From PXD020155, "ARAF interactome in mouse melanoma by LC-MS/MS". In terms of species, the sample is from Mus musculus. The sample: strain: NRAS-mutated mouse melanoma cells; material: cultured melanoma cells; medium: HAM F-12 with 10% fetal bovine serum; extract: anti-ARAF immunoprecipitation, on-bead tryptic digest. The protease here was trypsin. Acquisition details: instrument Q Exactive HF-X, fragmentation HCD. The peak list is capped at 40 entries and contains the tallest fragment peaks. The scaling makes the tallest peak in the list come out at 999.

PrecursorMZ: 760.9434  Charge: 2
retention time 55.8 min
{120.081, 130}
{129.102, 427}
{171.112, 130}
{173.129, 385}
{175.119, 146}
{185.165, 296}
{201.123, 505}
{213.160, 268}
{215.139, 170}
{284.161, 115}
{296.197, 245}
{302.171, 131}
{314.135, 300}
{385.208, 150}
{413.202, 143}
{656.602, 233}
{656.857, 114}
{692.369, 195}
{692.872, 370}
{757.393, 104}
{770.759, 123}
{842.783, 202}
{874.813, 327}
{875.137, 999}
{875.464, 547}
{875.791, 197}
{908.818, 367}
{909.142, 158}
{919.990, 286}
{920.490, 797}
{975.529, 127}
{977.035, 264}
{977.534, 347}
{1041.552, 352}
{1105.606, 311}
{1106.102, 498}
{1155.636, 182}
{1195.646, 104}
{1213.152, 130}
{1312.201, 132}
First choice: IVLSQVNEIQKHI (60%); LTNLALRRNFFR (5%)
More than one sequence is compatible with the scan.
Neutral mass: 1519.872 Da
Peak identities for the leading candidate:
185.165 → a2
213.160 → b2
1195.646 → y10